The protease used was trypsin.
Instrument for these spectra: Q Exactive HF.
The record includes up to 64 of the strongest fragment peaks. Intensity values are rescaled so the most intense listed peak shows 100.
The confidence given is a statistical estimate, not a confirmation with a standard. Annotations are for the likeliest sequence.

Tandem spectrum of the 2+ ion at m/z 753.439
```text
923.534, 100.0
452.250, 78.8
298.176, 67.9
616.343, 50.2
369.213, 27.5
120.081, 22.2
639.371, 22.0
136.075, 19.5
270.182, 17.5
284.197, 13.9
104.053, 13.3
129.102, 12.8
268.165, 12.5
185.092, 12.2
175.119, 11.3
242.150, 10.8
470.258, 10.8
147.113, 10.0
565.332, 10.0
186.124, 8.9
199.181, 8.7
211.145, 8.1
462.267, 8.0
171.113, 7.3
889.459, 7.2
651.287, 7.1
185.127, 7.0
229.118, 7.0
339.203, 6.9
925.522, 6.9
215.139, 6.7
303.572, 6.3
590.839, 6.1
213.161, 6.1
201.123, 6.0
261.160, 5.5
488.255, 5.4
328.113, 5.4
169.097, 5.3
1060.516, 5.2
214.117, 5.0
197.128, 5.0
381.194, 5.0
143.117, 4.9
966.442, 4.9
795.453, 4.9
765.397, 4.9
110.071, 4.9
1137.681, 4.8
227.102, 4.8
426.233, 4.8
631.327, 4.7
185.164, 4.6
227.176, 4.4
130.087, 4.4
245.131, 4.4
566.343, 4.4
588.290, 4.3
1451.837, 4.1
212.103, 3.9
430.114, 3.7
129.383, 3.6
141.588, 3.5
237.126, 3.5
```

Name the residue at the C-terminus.
Lysine (K)

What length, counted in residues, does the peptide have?
The peptide has 14 residues.

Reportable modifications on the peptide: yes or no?
Yes. Reportable: acetylation on the N-terminus.

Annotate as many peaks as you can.
| m/z | ion |
|---|---|
| 923.534 | y8 |
| 452.250 | b5-H2O |
| 298.176 | b3 |
| 616.343 | y5 |
| 369.213 | b4 |
| 120.081 | immonium F |
| 270.182 | a3 |
| 129.102 | y1-H2O |
| 185.092 | b2 |
| 470.258 | b5 |
| 147.113 | y1 |
| 565.332 | b6-H2O |
| 211.145 | int. LP |
| 462.267 | y8²⁺ |
| 185.127 | int. AL |
| 215.139 | int. TL |
| 197.128 | int. TL-H2O |
| 1137.681 | y10 |
| 130.087 | y1-NH3 |

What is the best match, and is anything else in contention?
[Acetyl]-AALATLPPLPPQFK, probability 99%

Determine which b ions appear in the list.
b2, b3, b4 and b5.

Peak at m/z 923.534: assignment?
The identity of the m/z 923.534 peak is y8: the last 8 residues (PPLPPQFK), charge 1+.